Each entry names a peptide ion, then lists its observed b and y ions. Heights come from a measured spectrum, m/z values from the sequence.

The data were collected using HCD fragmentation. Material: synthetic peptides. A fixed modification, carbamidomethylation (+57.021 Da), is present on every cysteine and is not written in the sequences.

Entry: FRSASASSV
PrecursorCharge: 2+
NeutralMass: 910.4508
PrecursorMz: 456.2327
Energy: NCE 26
masses: [118.09, 205.12, 275.14, 292.15, 354.18, 462.25, 549.28, 620.32, 707.35, 794.38]
heights: [56.0, 92.0, 6.0, 8.0, 7.0, 9.0, 26.0, 75.0, 99.0, 100.0]
ion: ["y1", "y2", "b5 2+", "y3", "b7 2+", "b4", "b5", "b6", "b7", "b8"]

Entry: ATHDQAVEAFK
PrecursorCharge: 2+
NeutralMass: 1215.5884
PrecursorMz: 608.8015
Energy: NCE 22
masses: [147.11, 173.09, 294.18, 310.15, 365.22, 425.18, 462.21, 494.26, 522.76, 553.24, 573.28, 593.33, 624.27, 664.37, 723.34, 792.43, 852.38, 907.45, 923.42, 1044.51, 1070.49]
heights: [7.0, 2.0, 6.0, 10.0, 7.0, 7.0, 2.0, 5.0, 100.0, 4.0, 13.0, 3.0, 4.0, 5.0, 4.0, 5.0, 4.0, 12.0, 5.0, 3.0, 4.0]
ion: ["y1", "b2", "y2", "b3", "y3", "b4", "b9 2+", "y4", "y9 2+", "b5", "y10 2+", "y5", "b6", "y6", "b7", "y7", "b8", "y8", "b9", "y9", "b10"]

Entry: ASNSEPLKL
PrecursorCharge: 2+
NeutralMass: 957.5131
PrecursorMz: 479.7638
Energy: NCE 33
masses: [132.10, 159.08, 235.67, 260.20, 273.12, 360.15, 373.28, 470.33, 489.19, 599.38, 686.41, 699.33, 800.45, 887.48]
heights: [15.0, 37.0, 2.0, 78.0, 5.0, 7.0, 8.0, 100.0, 3.0, 12.0, 32.0, 3.0, 42.0, 20.0]
ion: ["y1", "b2", "y4 2+", "y2", "b3", "b4", "y3", "y4", "b5", "y5", "y6", "b7", "y7", "y8"]

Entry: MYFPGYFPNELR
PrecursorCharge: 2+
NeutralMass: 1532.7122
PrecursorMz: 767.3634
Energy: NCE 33
masses: [175.12, 288.20, 295.11, 388.21, 442.18, 531.29, 546.78, 620.31, 628.34, 759.32, 775.41, 938.47, 995.49, 1092.55, 1239.62, 1402.68]
heights: [7.0, 14.0, 64.0, 2.0, 9.0, 2.0, 36.0, 8.0, 55.0, 1.0, 29.0, 13.0, 31.0, 100.0, 9.0, 1.0]
ion: ["y1", "y2", "b2", "y6 2+", "b3", "y4", "y9 2+", "y10 2+", "y5", "b6", "y6", "y7", "y8", "y9", "y10", "y11"]

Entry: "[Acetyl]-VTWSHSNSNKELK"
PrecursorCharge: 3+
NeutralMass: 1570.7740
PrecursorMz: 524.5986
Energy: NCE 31
masses: [147.11, 243.13, 260.20, 359.71, 389.24, 460.25, 517.33, 528.78, 572.29, 592.28, 631.38, 665.33, 715.85, 718.41, 832.45, 919.48, 1056.54, 1143.58]
heights: [13.0, 5.0, 24.0, 2.0, 3.0, 3.0, 2.0, 24.0, 72.0, 3.0, 2.0, 41.0, 100.0, 4.0, 5.0, 15.0, 3.0, 6.0]
ion: ["y1", "b2", "y2", "y6 2+", "y3", "y8 2+", "y4", "y9 2+", "y10 2+", "b10 2+", "y5", "y11 2+", "y12 2+", "y6", "y7", "y8", "y9", "y10"]

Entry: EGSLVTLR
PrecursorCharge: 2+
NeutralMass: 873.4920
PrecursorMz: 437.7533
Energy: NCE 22
masses: [175.12, 187.07, 274.10, 288.20, 301.21, 344.72, 387.19, 389.25, 488.32, 601.40, 688.44, 745.46]
heights: [5.0, 3.0, 4.0, 9.0, 4.0, 2.0, 2.0, 100.0, 55.0, 9.0, 8.0, 3.0]
ion: ["y1", "b2", "b3", "y2", "y5 2+", "y6 2+", "b4", "y3", "y4", "y5", "y6", "y7"]

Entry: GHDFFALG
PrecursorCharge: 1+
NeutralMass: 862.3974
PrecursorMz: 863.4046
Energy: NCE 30
masses: [195.09, 310.11, 457.18, 604.25, 675.29, 788.37]
heights: [49.0, 100.0, 59.0, 44.0, 74.0, 27.0]
ion: ["b2", "b3", "b4", "b5", "b6", "b7"]

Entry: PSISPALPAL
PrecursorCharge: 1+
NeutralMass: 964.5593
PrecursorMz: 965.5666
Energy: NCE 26
masses: [185.09, 298.18, 300.19, 385.21, 413.28, 553.30, 581.37, 666.38, 668.40, 763.43, 834.47]
heights: [1.0, 3.0, 18.0, 14.0, 5.0, 20.0, 30.0, 100.0, 8.0, 4.0, 9.0]
ion: ["b2", "b3", "y3", "b4", "y4", "b6", "y6", "b7", "y7", "b8", "b9"]

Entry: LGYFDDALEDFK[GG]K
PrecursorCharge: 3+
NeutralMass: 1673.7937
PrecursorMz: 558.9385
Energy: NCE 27
masses: [147.11, 171.11, 268.66, 326.18, 334.18, 389.25, 390.70, 447.24, 481.24, 482.76, 536.32, 540.27, 596.27, 597.79, 651.35, 671.32, 711.30, 752.85, 780.39, 781.36, 782.34, 893.47, 895.42, 964.51, 1079.54, 1139.49, 1194.56, 1341.63]
heights: [10.0, 17.0, 2.0, 3.0, 12.0, 17.0, 4.0, 13.0, 4.0, 3.0, 28.0, 6.0, 8.0, 8.0, 73.0, 28.0, 21.0, 25.0, 100.0, 51.0, 44.0, 24.0, 8.0, 7.0, 7.0, 1.0, 13.0, 3.0]
ion: ["y1", "b2", "y3 2+", "y4 2+", "b3", "y2", "y5 2+", "y6 2+", "b4", "y7 2+", "y3", "y8 2+", "b5", "y9 2+", "y4", "y10 2+", "b6", "y11 2+", "y5", "y12 2+", "b7", "y6", "b8", "y7", "y8", "b10", "y9", "y10"]

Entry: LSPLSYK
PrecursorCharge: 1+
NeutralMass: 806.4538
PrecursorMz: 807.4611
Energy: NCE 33
masses: [147.11, 201.12, 298.18, 310.18, 397.21, 411.26, 498.29, 510.29, 607.34, 661.36, 694.38]
heights: [15.0, 4.0, 40.0, 21.0, 53.0, 5.0, 5.0, 8.0, 100.0, 3.0, 16.0]
ion: ["y1", "b2", "b3", "y2", "y3", "b4", "b5", "y4", "y5", "b6", "y6"]

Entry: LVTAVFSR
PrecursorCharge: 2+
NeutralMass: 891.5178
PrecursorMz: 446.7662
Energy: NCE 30
masses: [175.12, 213.16, 314.21, 385.24, 409.22, 508.29, 579.32, 680.37, 779.44]
heights: [4.0, 18.0, 3.0, 1.0, 12.0, 17.0, 17.0, 100.0, 8.0]
ion: ["y1", "b2", "b3", "b4", "y3", "y4", "y5", "y6", "y7"]